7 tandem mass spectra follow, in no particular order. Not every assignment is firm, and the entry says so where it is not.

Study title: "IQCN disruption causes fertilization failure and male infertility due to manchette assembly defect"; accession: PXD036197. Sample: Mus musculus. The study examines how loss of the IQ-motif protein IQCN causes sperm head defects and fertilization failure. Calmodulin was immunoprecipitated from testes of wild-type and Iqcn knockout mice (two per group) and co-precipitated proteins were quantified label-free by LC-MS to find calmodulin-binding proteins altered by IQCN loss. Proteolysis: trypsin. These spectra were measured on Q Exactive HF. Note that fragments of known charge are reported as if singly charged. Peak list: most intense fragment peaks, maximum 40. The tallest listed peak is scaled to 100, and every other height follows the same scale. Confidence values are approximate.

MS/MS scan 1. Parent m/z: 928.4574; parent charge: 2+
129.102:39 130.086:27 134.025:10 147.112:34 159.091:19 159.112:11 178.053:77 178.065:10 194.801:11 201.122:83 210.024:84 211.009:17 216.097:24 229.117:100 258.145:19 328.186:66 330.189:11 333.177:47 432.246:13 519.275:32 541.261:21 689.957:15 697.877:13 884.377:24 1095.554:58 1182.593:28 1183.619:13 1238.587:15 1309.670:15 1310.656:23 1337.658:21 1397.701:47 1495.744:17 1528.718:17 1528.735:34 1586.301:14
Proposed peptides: no peptide assigned
Neutral mass: 1854.900 Da

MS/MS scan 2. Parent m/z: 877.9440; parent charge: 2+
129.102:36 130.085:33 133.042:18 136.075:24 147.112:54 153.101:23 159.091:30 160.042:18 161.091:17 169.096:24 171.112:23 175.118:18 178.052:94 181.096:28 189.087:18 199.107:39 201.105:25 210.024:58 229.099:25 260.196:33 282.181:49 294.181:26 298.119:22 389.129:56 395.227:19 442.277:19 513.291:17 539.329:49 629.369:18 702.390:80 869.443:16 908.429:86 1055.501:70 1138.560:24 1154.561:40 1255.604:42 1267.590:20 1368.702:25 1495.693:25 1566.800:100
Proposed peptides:
1) STPTLTVFPPSSEELK with a sodium ion in place of a proton (+21.982 Da); the site is not settled (very likely, 90%)
From protein: Ig lambda-2 chain C region (Iglc2, P01844) | Neutral mass: 1753.873 Da
Interpreted peaks:
y1-H2O 129.102
y1-NH3 130.085
y1 147.112
a2 161.091
b2 189.087
y2 260.196
precursor-NH3++ 869.443
y8 908.429
y9 1055.501
y10 1154.561
y11 1255.604
y12 1368.702
b14 1495.693
y14 1566.800

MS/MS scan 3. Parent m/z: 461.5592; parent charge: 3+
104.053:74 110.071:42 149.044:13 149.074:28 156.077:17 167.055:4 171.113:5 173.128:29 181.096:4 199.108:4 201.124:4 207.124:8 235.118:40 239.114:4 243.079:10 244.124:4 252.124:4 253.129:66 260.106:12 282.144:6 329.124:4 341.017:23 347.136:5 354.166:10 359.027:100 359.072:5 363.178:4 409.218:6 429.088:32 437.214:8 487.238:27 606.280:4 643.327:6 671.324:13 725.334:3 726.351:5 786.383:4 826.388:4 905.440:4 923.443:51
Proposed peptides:
1) MQSLPTTHPHPH (near certain, 99%)
PTMs: none | Intensity explained: 65% | From protein: Nuclear transition protein 2 (Tnp2, P11378) | Neutral mass: 1381.656 Da | Peptide ends: one end was not made by the enzyme
Interpreted peaks:
immonium M 104.053
immonium H 110.071
y1 156.077
int(PT-CO) 171.113
int(SL-CO) 173.128
int(PT-H2O) 181.096
int(PT) 199.108
int(SL) 201.124
y2-H2O 235.118
int(TH) 239.114
b2-NH3 243.079
y4++ 244.124
y2 253.129
b2 260.106
b3-H2O 329.124
b3 347.136
y6-H2O++ 354.166
y6++ 363.178
int(PTTH) 437.214
y4 487.238
int(PTTHPH) 671.324
y6 725.334
y7 826.388
y8-H2O 905.440
y8 923.443

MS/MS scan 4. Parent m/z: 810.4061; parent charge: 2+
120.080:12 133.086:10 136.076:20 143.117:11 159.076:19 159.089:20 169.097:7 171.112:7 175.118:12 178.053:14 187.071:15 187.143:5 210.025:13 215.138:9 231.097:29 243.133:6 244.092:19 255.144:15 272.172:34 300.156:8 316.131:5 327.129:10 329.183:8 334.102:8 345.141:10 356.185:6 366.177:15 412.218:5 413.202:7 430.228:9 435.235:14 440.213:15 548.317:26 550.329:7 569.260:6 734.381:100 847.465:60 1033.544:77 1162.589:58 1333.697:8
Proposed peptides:
1) TGQ(+0.98)GLEWIGEIYPR (very likely, 95%)
PTMs: deamidation on Q3 | Intensity explained: 77% | Neutral mass: 1618.798 Da
Interpreted peaks:
immonium Y 136.076
int(GL-CO) 143.117
b2 159.076
immonium W 159.089
int(GL) 171.112
y1 175.118
int(GQ(+0.98)) 187.071
int(LE-CO) 215.138
int(LE) 243.133
int(GQ(+0.98)G) 244.092
y2-NH3 255.144
y2 272.172
int(Q(+0.98)GL) 300.156
b4-H2O 327.129
b4 345.141
y3 435.235
b5-H2O 440.213
y4 548.317
b6-H2O 569.260
y6 734.381
y7 847.465
y8 1033.544
y9 1162.589

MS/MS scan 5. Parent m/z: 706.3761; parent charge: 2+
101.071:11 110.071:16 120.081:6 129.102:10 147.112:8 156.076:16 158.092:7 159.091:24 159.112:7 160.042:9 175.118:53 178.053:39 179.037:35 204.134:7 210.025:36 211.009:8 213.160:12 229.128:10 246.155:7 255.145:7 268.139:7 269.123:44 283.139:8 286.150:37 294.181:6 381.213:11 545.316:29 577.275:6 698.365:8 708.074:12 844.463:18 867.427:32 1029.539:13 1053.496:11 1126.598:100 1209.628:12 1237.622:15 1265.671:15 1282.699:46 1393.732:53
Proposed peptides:
1) Q(+0.98)RPGQGLEWIAR (near certain, 99%)
PTMs: deamidation on Q1 | Intensity explained: 62% | Neutral mass: 1410.738 Da
Interpreted peaks:
immonium Q 101.071
y1-NH3 158.092
immonium W 159.091
y1 175.118
y2-NH3 229.128
y2 246.155
b2-H2O 268.139
b2-NH3 269.123
int(PGQ) 283.139
b2 286.150
y4 545.316
y7 844.463
b8 867.427
y9 1029.539
b9 1053.496
y10 1126.598
a11 1209.628
b11 1237.622
y11-NH3 1265.671
y11 1282.699

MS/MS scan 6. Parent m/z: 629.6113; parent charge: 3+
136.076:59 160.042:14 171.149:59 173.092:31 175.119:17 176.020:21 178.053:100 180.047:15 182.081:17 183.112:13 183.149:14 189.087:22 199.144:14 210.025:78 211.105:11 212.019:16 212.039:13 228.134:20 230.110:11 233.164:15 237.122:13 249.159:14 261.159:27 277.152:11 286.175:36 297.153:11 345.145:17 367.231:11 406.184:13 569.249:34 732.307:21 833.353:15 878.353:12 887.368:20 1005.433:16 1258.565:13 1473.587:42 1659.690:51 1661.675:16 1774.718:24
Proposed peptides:
1) LNSVTTEDTATYYC(+57.02)AR, carrying a sodium ion in place of a proton (+21.982 Da) at an undetermined site (very likely, 90%)
Neutral mass: 1885.812 Da
Interpreted peaks:
immonium Y 136.076
y1 175.119
b2-NH3 211.105
b2 228.134
b3-H2O 297.153
y3 406.184
y4 569.249
y5 732.307
y6 833.353
y15-H2O++ 878.353
y15++ 887.368
y8 1005.433
y12 1473.587
y14 1659.690

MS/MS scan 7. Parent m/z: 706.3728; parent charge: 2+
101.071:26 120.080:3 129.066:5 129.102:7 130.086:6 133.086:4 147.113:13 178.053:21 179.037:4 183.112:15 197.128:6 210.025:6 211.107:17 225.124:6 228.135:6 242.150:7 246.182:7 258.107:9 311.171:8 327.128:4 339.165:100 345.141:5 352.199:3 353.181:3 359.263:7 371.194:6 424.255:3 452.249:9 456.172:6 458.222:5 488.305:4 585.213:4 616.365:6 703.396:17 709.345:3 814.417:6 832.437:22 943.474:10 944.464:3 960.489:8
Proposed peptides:
1) EVQLQQ(-17.03)SGAELVK (toss-up, 55%)
2) EVQLQ(-17.03)QSGAELVK (long shot, 20%)
Neutral mass: 1410.731 Da
Interpreted peaks for the leading candidate:
immonium Q 101.071
int(GA) 129.066
y1-H2O 129.102
y1-NH3 130.086
y1 147.113
b2-H2O 211.107
int(VQ) 228.135
int(QL) 242.150
y2 246.182
int(GAE) 258.107
int(QQ(-17.03)S) 327.128
b3-H2O 339.165
int(SGAE) 345.141
y7++ 352.199
int(LQQ(-17.03)) 353.181
y3 359.263
b4-H2O 452.249
y4 488.305
y6 616.365
y7 703.396
b6 709.345
y8 814.417